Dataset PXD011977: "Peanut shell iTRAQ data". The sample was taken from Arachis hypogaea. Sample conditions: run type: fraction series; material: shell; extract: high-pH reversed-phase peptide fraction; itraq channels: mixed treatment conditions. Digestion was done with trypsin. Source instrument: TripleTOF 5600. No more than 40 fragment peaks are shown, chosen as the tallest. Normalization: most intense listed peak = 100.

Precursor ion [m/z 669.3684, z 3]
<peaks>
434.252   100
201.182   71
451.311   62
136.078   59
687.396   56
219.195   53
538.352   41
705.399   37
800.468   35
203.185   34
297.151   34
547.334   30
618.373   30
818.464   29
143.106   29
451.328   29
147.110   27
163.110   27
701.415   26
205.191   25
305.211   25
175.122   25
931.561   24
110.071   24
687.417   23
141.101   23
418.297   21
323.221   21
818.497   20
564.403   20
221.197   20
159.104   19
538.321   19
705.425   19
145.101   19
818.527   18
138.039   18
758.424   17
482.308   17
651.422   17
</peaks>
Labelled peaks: 451.311 -> y1+ +K(+304.21); 538.352 -> y2+ +S; 701.415 -> y3+ +Y; 434.252 -> b1+ +(+304.21)-E; 547.334 -> b2+ +I; 618.373 -> b3+ +A; 705.399 -> b4+ +S; 818.497 -> b5+ +L; 931.561 -> b6+ +I; 687.396 -> b4-H2O+; 800.468 -> b5-H2O+; 136.078 -> imm Y; 305.211 -> whole tag
Possible sequences:
  (+304.21)-EIASLIETGSYSK(+304.21) (0.99)
PTMs: an iTRAQ 8-plex tag on the N-terminus and an iTRAQ 8-plex tag on K13 | Calculated mass: 2005.1193 Da | Share of listed intensity explained: 44% | Cleavages seen: 9 of 12 | Observed mass: 2005.083 Da | Order taken from the database: E7-S10